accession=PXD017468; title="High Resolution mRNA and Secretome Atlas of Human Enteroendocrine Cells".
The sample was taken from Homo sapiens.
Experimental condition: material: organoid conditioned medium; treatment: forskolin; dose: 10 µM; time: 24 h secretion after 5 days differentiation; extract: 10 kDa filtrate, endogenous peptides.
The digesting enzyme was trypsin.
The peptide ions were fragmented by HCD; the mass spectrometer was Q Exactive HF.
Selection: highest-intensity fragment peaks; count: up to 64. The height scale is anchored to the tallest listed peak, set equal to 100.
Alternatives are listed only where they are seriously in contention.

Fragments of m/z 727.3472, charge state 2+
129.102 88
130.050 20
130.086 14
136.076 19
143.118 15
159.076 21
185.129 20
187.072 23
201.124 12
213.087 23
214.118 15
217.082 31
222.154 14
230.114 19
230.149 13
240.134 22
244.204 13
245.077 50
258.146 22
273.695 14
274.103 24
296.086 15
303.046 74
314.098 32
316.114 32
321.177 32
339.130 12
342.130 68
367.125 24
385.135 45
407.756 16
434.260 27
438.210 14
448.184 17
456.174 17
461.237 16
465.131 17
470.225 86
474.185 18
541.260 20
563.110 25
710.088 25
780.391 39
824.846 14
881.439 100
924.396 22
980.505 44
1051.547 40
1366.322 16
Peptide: EDSAAVTSMQISSK
How sure: 99%
Mass error: +2.2 ppm
Bond coverage: 7 of 13
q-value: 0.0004
Observed mass: 1452.680 Da
Order not fixed by the main ion series: E1-D2, S3-A4, S8-Q10, S12-K14
What each peak is:
mz,ion
321.177,y3+
434.260,y4+
780.391,y7+
881.439,y8+
980.505,y9+
1051.547,y10+
245.077,b2+
474.185,b5+
129.102,y1-H2O+
130.086,y1-NH3+
314.098,b3-H2O+
385.135,b4-H2O+
456.174,b5-H2O+
217.082,a2+
230.114,int SAA
274.103,int DSA
448.184,int TSMQ